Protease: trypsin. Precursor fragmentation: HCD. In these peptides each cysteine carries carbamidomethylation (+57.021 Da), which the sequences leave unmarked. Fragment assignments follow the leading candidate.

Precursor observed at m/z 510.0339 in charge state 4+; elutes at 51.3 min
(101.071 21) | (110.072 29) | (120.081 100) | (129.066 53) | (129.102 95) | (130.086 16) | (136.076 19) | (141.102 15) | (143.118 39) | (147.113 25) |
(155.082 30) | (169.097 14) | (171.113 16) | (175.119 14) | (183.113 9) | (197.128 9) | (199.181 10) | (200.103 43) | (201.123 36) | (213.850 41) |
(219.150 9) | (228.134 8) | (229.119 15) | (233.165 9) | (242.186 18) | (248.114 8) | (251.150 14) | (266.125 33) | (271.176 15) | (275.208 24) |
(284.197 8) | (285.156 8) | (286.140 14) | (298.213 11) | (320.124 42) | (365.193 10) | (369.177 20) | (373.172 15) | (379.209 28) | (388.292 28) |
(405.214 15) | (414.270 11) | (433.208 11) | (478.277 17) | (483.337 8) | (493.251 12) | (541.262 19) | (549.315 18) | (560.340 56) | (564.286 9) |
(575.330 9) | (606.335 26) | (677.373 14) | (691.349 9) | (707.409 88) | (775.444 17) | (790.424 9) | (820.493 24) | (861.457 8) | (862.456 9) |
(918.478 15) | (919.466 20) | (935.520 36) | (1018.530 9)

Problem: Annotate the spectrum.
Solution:
  120.081 F immonium
  129.102 y1-H2O
  707.409 y6
  560.340 y5
  129.066 b2
  200.103 b3
  320.124 int. FGD
  143.118 int. AV-CO
  201.123 int. LD-CO
  935.520 y8
  266.125 int. GAH
  110.072 H immonium
  379.209 int. GAHL
  388.292 y3
  147.113 y1
  820.493 y7
  275.208 y2
  101.071 a2
  541.262 int. PASGLD
  242.186 int. LK
  171.113 int. AV
  130.086 y1-NH3
  229.119 int. LD
  373.172 int. SGLD
  141.102 int. PA-CO
  286.140 int. GLD
  251.150 int. HL
  169.097 int. PA
  677.373 b8
  433.208 int. DIFG
  365.193 int. VGAH
  564.286 b7
  861.457 y17-NH3++
  228.134 int. GAV
  285.156 int. GAVG

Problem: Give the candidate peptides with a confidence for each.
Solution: AGAVGAHLPASGLDIFGDLKK
Estimated probability: 99%

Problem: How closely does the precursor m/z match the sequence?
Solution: Theoretical m/z 510.0336; mass error +0.5 ppm.

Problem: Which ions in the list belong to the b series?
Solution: b2, b3, b7 and b8.

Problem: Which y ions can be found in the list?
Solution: y1, y2, y3, y5, y6, y7 and y8.